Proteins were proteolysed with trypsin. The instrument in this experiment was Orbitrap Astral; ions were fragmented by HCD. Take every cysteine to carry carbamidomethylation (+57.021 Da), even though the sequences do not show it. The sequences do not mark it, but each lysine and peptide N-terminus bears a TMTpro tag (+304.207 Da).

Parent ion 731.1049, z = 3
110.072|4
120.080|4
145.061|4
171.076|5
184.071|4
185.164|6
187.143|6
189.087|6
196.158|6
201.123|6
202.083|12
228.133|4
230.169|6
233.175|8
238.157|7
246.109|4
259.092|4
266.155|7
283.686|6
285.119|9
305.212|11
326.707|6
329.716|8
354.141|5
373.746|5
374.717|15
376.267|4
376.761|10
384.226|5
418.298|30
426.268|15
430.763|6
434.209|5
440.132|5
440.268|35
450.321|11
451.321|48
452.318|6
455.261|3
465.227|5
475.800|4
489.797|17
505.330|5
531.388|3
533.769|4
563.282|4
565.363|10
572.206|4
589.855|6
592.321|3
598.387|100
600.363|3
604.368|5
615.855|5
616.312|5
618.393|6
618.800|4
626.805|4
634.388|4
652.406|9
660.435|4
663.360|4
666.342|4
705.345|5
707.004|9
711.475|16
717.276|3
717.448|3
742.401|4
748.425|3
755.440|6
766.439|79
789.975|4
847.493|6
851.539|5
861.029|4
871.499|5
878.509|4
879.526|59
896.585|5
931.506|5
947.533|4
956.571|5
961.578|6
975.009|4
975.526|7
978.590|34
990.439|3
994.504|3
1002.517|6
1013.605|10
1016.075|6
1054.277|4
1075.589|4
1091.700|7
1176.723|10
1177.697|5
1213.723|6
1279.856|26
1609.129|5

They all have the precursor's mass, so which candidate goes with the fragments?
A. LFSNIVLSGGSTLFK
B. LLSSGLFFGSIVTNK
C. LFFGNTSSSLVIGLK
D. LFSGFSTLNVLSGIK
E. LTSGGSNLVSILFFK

Result: A, LFSNIVLSGGSTLFK. b and y ions matched in the spectrum: 12 for A, 4 for B, 3 for C, 4 for D and 3 for E.

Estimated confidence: confident
Matched peaks: 120.080 -> Imm-F, 145.061 -> SG internal, 171.076 -> ST-H2O internal, 184.071 -> SN-H2O internal, 189.087 -> ST internal, 201.123 -> LS internal, 202.083 -> SN internal, 228.133 -> NI internal, 246.109 -> GST internal, 305.212 -> intact tag, 418.298 -> b1, 451.321 -> y1, 565.363 -> b2, 598.387 -> y2, 634.388 -> b3-H2O, 652.406 -> b3, 711.475 -> y3, 748.425 -> b4-H2O, 766.439 -> b4, 878.509 -> y14-H2O++, 879.526 -> b5, 956.571 -> y6, 961.578 -> b6-NH3, 978.590 -> b6, 1013.605 -> y7, 1213.723 -> y9